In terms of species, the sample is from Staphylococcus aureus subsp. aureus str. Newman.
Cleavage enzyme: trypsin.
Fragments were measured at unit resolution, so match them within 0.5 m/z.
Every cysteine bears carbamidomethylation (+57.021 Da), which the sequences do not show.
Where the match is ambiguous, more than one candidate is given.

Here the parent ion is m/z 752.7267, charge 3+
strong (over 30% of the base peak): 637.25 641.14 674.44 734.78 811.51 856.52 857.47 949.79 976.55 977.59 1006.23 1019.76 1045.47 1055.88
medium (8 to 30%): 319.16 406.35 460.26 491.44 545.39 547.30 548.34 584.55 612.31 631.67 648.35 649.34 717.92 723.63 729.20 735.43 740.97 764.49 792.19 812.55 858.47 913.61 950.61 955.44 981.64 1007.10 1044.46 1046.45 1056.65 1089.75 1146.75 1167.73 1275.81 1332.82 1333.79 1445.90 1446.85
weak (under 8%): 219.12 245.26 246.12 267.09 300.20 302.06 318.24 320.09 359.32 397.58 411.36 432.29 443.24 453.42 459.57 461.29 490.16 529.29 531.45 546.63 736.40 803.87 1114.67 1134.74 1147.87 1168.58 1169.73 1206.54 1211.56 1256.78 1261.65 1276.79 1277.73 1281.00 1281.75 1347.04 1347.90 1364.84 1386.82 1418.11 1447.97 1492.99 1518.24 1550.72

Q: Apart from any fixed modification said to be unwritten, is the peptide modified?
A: Nope.

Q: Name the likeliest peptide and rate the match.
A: AFEFRLPDIGEGIHEGEIVK, confident, 99%

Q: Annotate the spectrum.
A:
246.12,y2+ +VK
359.32,y3+ +I
545.39,y5+ +GE
674.44,y6+ +E
811.51,y7+ +H
406.35,y7++
981.64,y9+ +GI
491.44,y9++
1167.73,y11+ +GE
584.55,y11++
641.14,y12++ +I
955.44,y17++
637.25,y17+++
1019.76,y18++ +E
729.20,y19+++ +F
219.12,b2+ +AF
764.49,b6+
976.55,b8+ +PD
1089.75,b9+ +I
1146.75,b10+ +G
1275.81,b11+ +E
1332.82,b12+ +G
1445.90,b13+ +I
723.63,b13++
792.19,b14++ +H
856.52,b15++ +E
949.79,b17++ +GE
1006.23,b18++ +I
1055.88,b19++ +V
812.55,y7+ M+1
977.59,b8+ M+1
1147.87,b10+ M+1
1168.58,y11+ M+1
1276.79,b11+ M+1
1333.79,b12+ M+1
1446.85,b13+ M+1

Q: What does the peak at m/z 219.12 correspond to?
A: m/z 219.12 = b2+; the first 2 residues (AF), charge 1+.